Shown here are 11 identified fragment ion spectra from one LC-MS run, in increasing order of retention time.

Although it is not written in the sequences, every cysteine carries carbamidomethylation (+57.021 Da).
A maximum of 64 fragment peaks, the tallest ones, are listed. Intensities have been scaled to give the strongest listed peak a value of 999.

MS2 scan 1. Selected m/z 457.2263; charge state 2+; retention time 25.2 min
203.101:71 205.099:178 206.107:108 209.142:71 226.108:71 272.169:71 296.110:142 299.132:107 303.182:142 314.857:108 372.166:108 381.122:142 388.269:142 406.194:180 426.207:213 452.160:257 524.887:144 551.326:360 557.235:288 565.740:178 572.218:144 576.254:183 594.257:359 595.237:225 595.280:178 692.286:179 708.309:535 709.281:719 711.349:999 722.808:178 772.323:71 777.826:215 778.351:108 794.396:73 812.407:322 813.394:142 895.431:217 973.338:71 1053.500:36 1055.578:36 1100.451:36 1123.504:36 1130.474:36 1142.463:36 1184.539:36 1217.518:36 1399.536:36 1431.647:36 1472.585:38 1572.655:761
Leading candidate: TTCYGAIK
Estimated probability: 90%
Fragment ions:
203.101 71 b2
205.099 178 n/a
206.107 108 n/a
209.142 71 n/a
226.108 71 n/a
272.169 71 n/a
296.110 142 n/a
299.132 107 n/a
303.182 142 n/a
314.857 108 n/a
372.166 108 n/a
381.122 142 n/a
388.269 142 n/a
406.194 180 n/a
426.207 213 n/a
452.160 257 n/a
524.887 144 n/a
551.326 360 y5
557.235 288 n/a
565.740 178 n/a
572.218 144 n/a
576.254 183 n/a
594.257 359 n/a
595.237 225 n/a
595.280 178 n/a
692.286 179 n/a
708.309 535 n/a
709.281 719 n/a
711.349 999 y6
722.808 178 n/a
772.323 71 n/a
777.826 215 n/a
778.351 108 n/a
794.396 73 y7-H2O
812.407 322 y7
813.394 142 n/a
895.431 217 n/a
973.338 71 n/a
1053.500 36 n/a
1055.578 36 n/a
1100.451 36 n/a
1123.504 36 n/a
1130.474 36 n/a
1142.463 36 n/a
1184.539 36 n/a
1217.518 36 n/a
1399.536 36 n/a
1431.647 36 n/a
1472.585 38 n/a
1572.655 761 n/a

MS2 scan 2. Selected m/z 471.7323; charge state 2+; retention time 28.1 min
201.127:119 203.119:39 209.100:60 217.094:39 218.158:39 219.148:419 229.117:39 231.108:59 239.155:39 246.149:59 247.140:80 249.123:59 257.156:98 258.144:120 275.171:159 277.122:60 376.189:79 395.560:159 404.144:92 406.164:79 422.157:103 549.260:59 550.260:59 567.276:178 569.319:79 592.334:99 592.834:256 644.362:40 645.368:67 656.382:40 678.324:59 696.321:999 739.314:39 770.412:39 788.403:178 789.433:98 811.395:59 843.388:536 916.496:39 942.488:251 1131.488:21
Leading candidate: VFEEYQK
Estimated probability: 95%
Fragment ions:
201.127 119 n/a
203.119 39 n/a
209.100 60 n/a
217.094 39 n/a
218.158 39 n/a
219.148 419 a2
229.117 39 n/a
231.108 59 n/a
239.155 39 n/a
246.149 59 n/a
247.140 80 b2
249.123 59 n/a
257.156 98 n/a
258.144 120 y2-NH3
275.171 159 y2
277.122 60 n/a
376.189 79 b3
395.560 159 n/a
404.144 92 int(EEY-H2O)
406.164 79 int(FEE)
422.157 103 int(EEY)
549.260 59 y4-H2O
550.260 59 n/a
567.276 178 y4
569.319 79 n/a
592.334 99 n/a
592.834 256 n/a
644.362 40 n/a
645.368 67 n/a
656.382 40 n/a
678.324 59 n/a
696.321 999 y5
739.314 39 n/a
770.412 39 n/a
788.403 178 n/a
789.433 98 n/a
811.395 59 n/a
843.388 536 y6
916.496 39 n/a
942.488 251 n/a
1131.488 21 n/a

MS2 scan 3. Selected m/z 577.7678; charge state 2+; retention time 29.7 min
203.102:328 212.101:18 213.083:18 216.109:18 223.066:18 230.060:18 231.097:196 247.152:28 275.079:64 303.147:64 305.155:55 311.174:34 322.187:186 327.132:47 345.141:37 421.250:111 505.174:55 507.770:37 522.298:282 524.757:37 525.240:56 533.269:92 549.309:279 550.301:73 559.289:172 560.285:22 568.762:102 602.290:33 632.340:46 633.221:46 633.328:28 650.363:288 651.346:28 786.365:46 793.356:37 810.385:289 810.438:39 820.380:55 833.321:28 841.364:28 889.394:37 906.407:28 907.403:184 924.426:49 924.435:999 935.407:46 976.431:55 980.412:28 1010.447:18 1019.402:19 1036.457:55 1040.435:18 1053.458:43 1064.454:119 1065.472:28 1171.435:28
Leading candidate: TENCQTVFR
Estimated probability: 99%
Fragment ions:
203.102 328 a2
212.101 18 n/a
213.083 18 b2-H2O
216.109 18 n/a
223.066 18 n/a
230.060 18 n/a
231.097 196 b2
247.152 28 n/a
275.079 64 int(NC)
303.147 64 n/a
305.155 55 n/a
311.174 34 n/a
322.187 186 y2
327.132 47 b3-H2O
345.141 37 b3
421.250 111 y3
505.174 55 b4
507.770 37 n/a
522.298 282 y4
524.757 37 n/a
525.240 56 n/a
533.269 92 n/a
549.309 279 n/a
550.301 73 n/a
559.289 172 n/a
560.285 22 n/a
568.762 102 precursor-H2O²⁺
602.290 33 n/a
632.340 46 y5-H2O
633.221 46 b5
633.328 28 y5-NH3
650.363 288 y5
651.346 28 n/a
786.365 46 n/a
793.356 37 y6-NH3
810.385 289 y6
810.438 39 n/a
820.380 55 n/a
833.321 28 n/a
841.364 28 n/a
889.394 37 n/a
906.407 28 y7-H2O
907.403 184 y7-NH3
924.426 49 n/a
924.435 999 y7
935.407 46 n/a
976.431 55 n/a
980.412 28 b8
1010.447 18 n/a
1019.402 19 n/a
1036.457 55 y8-NH3
1040.435 18 n/a
1053.458 43 y8
1064.454 119 n/a
1065.472 28 n/a
1171.435 28 n/a

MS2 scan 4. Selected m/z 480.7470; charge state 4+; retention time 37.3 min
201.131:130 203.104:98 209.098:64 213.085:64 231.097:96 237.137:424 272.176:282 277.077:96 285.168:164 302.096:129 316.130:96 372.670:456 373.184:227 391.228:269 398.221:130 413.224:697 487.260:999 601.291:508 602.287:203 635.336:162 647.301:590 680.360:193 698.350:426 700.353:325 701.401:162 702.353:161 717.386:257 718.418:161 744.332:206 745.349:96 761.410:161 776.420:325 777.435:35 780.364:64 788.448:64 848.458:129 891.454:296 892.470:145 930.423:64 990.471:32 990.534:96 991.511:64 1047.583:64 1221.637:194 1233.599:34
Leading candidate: RQQMGVETVDGEAKPFK
Estimated probability: 99%
Fragment ions:
201.131 130 n/a
203.104 98 int(ET-CO)
209.098 64 n/a
213.085 64 int(ET-H2O)
231.097 96 int(ET)
237.137 424 n/a
272.176 282 n/a
277.077 96 n/a
285.168 164 b2
302.096 129 int(DGE)
316.130 96 n/a
372.670 456 n/a
373.184 227 n/a
391.228 269 y3
398.221 130 n/a
413.224 697 b3
487.260 999 y9-NH3²⁺
601.291 508 b5
602.287 203 y11-NH3²⁺
635.336 162 n/a
647.301 590 n/a
680.360 193 n/a
698.350 426 n/a
700.353 325 b6
701.401 162 y6-H2O
702.353 161 n/a
717.386 257 n/a
718.418 161 n/a
744.332 206 n/a
745.349 96 n/a
761.410 161 n/a
776.420 325 y7
777.435 35 n/a
780.364 64 n/a
788.448 64 n/a
848.458 129 n/a
891.454 296 y8
892.470 145 n/a
930.423 64 n/a
990.471 32 n/a
990.534 96 y9
991.511 64 n/a
1047.583 64 n/a
1221.637 194 n/a
1233.599 34 n/a

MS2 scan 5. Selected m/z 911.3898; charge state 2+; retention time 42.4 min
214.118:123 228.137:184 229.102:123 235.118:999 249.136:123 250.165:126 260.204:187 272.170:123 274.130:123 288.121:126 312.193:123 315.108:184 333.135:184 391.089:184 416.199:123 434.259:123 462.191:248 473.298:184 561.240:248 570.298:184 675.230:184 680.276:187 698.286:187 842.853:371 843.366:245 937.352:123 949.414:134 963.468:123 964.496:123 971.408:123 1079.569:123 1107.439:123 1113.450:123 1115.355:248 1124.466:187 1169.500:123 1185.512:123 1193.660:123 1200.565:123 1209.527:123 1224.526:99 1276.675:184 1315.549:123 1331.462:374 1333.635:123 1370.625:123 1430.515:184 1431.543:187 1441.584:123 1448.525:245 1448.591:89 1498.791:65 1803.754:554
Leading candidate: HPGCFVCTDCDVNLK
Estimated probability: 90%
Fragment ions:
214.118 123 n/a
228.137 184 n/a
229.102 123 n/a
235.118 999 b2
249.136 123 n/a
250.165 126 n/a
260.204 187 n/a
272.170 123 n/a
274.130 123 b3-H2O
288.121 126 n/a
312.193 123 n/a
315.108 184 int(PGC)
333.135 184 n/a
391.089 184 int(DCD)
416.199 123 n/a
434.259 123 n/a
462.191 248 n/a
473.298 184 y4
561.240 248 n/a
570.298 184 n/a
675.230 184 b11²⁺
680.276 187 n/a
698.286 187 n/a
842.853 371 y14²⁺
843.366 245 n/a
937.352 123 n/a
949.414 134 n/a
963.468 123 n/a
964.496 123 n/a
971.408 123 n/a
1079.569 123 n/a
1107.439 123 y9-NH3
1113.450 123 n/a
1115.355 248 n/a
1124.466 187 y9
1169.500 123 n/a
1185.512 123 n/a
1193.660 123 n/a
1200.565 123 n/a
1209.527 123 n/a
1224.526 99 n/a
1276.675 184 n/a
1315.549 123 n/a
1331.462 374 b11-H2O
1333.635 123 n/a
1370.625 123 n/a
1430.515 184 b12-H2O
1431.543 187 n/a
1441.584 123 n/a
1448.525 245 b12
1448.591 89 n/a
1498.791 65 n/a
1803.754 554 n/a

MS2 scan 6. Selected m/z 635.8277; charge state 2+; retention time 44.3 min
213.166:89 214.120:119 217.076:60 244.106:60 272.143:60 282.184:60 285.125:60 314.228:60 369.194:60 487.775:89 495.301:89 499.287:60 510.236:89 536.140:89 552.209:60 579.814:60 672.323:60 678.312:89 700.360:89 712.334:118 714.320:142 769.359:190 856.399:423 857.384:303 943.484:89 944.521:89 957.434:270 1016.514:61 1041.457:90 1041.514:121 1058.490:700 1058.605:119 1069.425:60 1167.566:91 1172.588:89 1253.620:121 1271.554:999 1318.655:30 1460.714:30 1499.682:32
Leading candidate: VITTSGGFTMTR
Estimated probability: 90%
Fragment ions:
213.166 89 n/a
214.120 119 n/a
217.076 60 n/a
244.106 60 n/a
272.143 60 n/a
282.184 60 n/a
285.125 60 n/a
314.228 60 n/a
369.194 60 n/a
487.775 89 n/a
495.301 89 n/a
499.287 60 n/a
510.236 89 n/a
536.140 89 n/a
552.209 60 n/a
579.814 60 n/a
672.323 60 n/a
678.312 89 n/a
700.360 89 n/a
712.334 118 y6
714.320 142 n/a
769.359 190 y7
856.399 423 y8
857.384 303 n/a
943.484 89 n/a
944.521 89 n/a
957.434 270 y9
1016.514 61 n/a
1041.457 90 y10-NH3
1041.514 121 n/a
1058.490 700 y10
1058.605 119 n/a
1069.425 60 n/a
1167.566 91 n/a
1172.588 89 n/a
1253.620 121 n/a
1271.554 999 n/a
1318.655 30 n/a
1460.714 30 n/a
1499.682 32 n/a

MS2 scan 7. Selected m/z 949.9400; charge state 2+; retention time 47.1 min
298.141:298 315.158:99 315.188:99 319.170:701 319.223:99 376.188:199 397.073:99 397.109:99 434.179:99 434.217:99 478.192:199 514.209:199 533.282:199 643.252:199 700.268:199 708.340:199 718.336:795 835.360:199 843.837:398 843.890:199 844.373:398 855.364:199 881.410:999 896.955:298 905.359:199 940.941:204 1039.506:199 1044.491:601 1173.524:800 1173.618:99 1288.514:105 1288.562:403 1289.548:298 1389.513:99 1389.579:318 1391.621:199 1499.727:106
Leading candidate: VLPAETDEYYGQVDGSR
Estimated probability: 90%
Fragment ions:
298.141 298 int(PAE)
315.158 99 n/a
315.188 99 n/a
319.170 701 y3
319.223 99 n/a
376.188 199 n/a
397.073 99 n/a
397.109 99 n/a
434.179 99 n/a
434.217 99 n/a
478.192 199 n/a
514.209 199 n/a
533.282 199 n/a
643.252 199 int(PAETDE)
700.268 199 n/a
708.340 199 n/a
718.336 795 y7
835.360 199 y15-NH3²⁺
843.837 398 n/a
843.890 199 n/a
844.373 398 n/a
855.364 199 n/a
881.410 999 y8
896.955 298 n/a
905.359 199 n/a
940.941 204 precursor-H2O²⁺
1039.506 199 n/a
1044.491 601 y9
1173.524 800 y10
1173.618 99 n/a
1288.514 105 n/a
1288.562 403 y11
1289.548 298 n/a
1389.513 99 n/a
1389.579 318 y12
1391.621 199 n/a
1499.727 106 n/a

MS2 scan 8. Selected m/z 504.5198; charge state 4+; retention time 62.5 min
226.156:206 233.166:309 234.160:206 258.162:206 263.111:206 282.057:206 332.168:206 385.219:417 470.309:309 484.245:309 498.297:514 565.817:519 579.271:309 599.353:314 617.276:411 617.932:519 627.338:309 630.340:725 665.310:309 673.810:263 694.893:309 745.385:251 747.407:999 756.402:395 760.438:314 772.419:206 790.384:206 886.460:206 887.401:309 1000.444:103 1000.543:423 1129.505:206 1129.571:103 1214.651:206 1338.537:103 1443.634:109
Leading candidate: VRELEEELRLMDQNLK
Estimated probability: 90%
Fragment ions:
226.156 206 n/a
233.166 309 n/a
234.160 206 n/a
258.162 206 n/a
263.111 206 n/a
282.057 206 n/a
332.168 206 n/a
385.219 417 b3
470.309 309 a4
484.245 309 n/a
498.297 514 b4
565.817 519 y9²⁺
579.271 309 n/a
599.353 314 n/a
617.276 411 n/a
617.932 519 n/a
627.338 309 b5
630.340 725 y10²⁺
665.310 309 n/a
673.810 263 n/a
694.893 309 n/a
745.385 251 n/a
747.407 999 n/a
756.402 395 b6
760.438 314 n/a
772.419 206 n/a
790.384 206 n/a
886.460 206 n/a
887.401 309 n/a
1000.444 103 n/a
1000.543 423 y8-NH3
1129.505 206 n/a
1129.571 103 n/a
1214.651 206 n/a
1338.537 103 n/a
1443.634 109 n/a

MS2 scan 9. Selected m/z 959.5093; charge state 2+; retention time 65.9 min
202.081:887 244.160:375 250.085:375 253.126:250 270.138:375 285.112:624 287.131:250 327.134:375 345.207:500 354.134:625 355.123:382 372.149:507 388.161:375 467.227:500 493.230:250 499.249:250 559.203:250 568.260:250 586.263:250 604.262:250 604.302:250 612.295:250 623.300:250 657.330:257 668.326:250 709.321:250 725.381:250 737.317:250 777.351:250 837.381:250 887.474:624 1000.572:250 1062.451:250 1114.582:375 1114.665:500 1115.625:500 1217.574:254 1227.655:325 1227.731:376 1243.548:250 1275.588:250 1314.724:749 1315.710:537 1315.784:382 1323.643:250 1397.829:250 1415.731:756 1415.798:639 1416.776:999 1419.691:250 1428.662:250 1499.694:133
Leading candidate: SNTSITSINLDSNLLTPK
Estimated probability: 90%
Fragment ions:
202.081 887 b2
244.160 375 n/a
250.085 375 n/a
253.126 250 n/a
270.138 375 n/a
285.112 624 n/a
287.131 250 n/a
327.134 375 n/a
345.207 500 y3
354.134 625 n/a
355.123 382 n/a
372.149 507 b4-H2O
388.161 375 n/a
467.227 500 n/a
493.230 250 n/a
499.249 250 n/a
559.203 250 n/a
568.260 250 n/a
586.263 250 n/a
604.262 250 n/a
604.302 250 b6
612.295 250 n/a
623.300 250 n/a
657.330 257 n/a
668.326 250 n/a
709.321 250 n/a
725.381 250 n/a
737.317 250 n/a
777.351 250 n/a
837.381 250 n/a
887.474 624 y8
1000.572 250 y9
1062.451 250 n/a
1114.582 375 n/a
1114.665 500 n/a
1115.625 500 n/a
1217.574 254 n/a
1227.655 325 n/a
1227.731 376 n/a
1243.548 250 n/a
1275.588 250 n/a
1314.724 749 y12
1315.710 537 n/a
1315.784 382 n/a
1323.643 250 n/a
1397.829 250 n/a
1415.731 756 n/a
1415.798 639 y13
1416.776 999 n/a
1419.691 250 n/a
1428.662 250 n/a
1499.694 133 n/a

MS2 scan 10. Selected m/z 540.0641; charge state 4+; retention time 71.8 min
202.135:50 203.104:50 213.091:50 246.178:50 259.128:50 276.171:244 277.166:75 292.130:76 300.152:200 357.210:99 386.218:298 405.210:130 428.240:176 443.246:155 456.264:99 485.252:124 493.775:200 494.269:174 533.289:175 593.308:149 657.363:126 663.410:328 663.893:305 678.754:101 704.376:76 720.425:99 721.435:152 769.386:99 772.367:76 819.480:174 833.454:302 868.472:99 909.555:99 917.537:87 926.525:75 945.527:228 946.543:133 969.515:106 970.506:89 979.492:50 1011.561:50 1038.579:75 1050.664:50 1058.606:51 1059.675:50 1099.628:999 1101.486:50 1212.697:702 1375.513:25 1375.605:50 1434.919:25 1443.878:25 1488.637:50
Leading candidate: IKDAIYQLILTVQRPETR
Estimated probability: 90%
Fragment ions:
202.135 50 n/a
203.104 50 n/a
213.091 50 n/a
246.178 50 n/a
259.128 50 n/a
276.171 244 y2
277.166 75 n/a
292.130 76 int(YQ)
300.152 200 n/a
357.210 99 b3
386.218 298 n/a
405.210 130 y3
428.240 176 n/a
443.246 155 y7²⁺
456.264 99 n/a
485.252 124 y8-NH3²⁺
493.775 200 y8²⁺
494.269 174 n/a
533.289 175 n/a
593.308 149 n/a
657.363 126 n/a
663.410 328 y11²⁺
663.893 305 n/a
678.754 101 n/a
704.376 76 n/a
720.425 99 n/a
721.435 152 n/a
769.386 99 y6-NH3
772.367 76 n/a
819.480 174 b14-H2O²⁺
833.454 302 n/a
868.472 99 y7-NH3
909.555 99 n/a
917.537 87 n/a
926.525 75 n/a
945.527 228 b8
946.543 133 n/a
969.515 106 y8-NH3
970.506 89 n/a
979.492 50 n/a
1011.561 50 n/a
1038.579 75 n/a
1050.664 50 n/a
1058.606 51 b9
1059.675 50 n/a
1099.628 999 y9
1101.486 50 n/a
1212.697 702 y10
1375.513 25 n/a
1375.605 50 n/a
1434.919 25 n/a
1443.878 25 n/a
1488.637 50 n/a

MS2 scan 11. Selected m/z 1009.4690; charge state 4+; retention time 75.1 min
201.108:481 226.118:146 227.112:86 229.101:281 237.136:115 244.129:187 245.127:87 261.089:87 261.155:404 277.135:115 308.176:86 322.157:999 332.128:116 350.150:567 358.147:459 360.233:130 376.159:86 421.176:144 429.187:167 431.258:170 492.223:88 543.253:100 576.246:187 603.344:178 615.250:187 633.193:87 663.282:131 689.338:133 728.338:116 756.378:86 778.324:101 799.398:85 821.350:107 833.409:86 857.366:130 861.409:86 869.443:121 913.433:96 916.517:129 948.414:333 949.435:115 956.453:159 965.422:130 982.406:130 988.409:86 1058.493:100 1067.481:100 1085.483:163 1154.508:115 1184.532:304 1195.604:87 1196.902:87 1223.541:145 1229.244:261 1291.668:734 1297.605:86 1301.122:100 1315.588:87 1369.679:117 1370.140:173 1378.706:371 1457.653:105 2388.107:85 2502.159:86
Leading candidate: YWPMEAGEYAVHVLCNNEDIQHSPFMAEITAAVNK
Estimated probability: 90%
Fragment ions:
201.108 481 n/a
226.118 146 n/a
227.112 86 n/a
229.101 281 int(PM)
237.136 115 int(VH)
244.129 187 y2-NH3
245.127 87 int(PF)
261.089 87 int(ME)
261.155 404 y2
277.135 115 n/a
308.176 86 n/a
322.157 999 a2
332.128 116 int(MEA)
350.150 567 b2
358.147 459 n/a
360.233 130 n/a
376.159 86 n/a
421.176 144 n/a
429.187 167 b3-H2O
431.258 170 y4
492.223 88 n/a
543.253 100 n/a
576.246 187 int(PFMAE)
603.344 178 y6
615.250 187 n/a
633.193 87 n/a
663.282 131 n/a
689.338 133 n/a
728.338 116 n/a
756.378 86 n/a
778.324 101 b6
799.398 85 n/a
821.350 107 n/a
833.409 86 n/a
857.366 130 n/a
861.409 86 n/a
869.443 121 n/a
913.433 96 y24³⁺
916.517 129 y9
948.414 333 n/a
949.435 115 n/a
956.453 159 n/a
965.422 130 n/a
982.406 130 n/a
988.409 86 n/a
1058.493 100 n/a
1067.481 100 n/a
1085.483 163 n/a
1154.508 115 n/a
1184.532 304 n/a
1195.604 87 n/a
1196.902 87 y32³⁺
1223.541 145 n/a
1229.244 261 y33³⁺
1291.668 734 y12
1297.605 86 n/a
1301.122 100 y23²⁺
1315.588 87 n/a
1369.679 117 y24²⁺
1370.140 173 n/a
1378.706 371 y13
1457.653 105 n/a
2388.107 85 n/a
2502.159 86 y22

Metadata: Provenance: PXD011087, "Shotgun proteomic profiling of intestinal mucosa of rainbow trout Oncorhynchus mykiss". Sample from Oncorhynchus mykiss. Rainbow trout were bath-exposed to Yersinia ruckeri biotype 1 (CSF007-82) or biotype 2 (A7959-11), or mock-exposed to sterile broth, and the posterior intestinal mucosa was sampled to profile proteome changes. Pools of three fish form three biological replicates per group; these runs are the information-dependent acquisition runs at 3 days post exposure. The proteins underwent trypsin digestion. The instrument was TripleTOF 5600.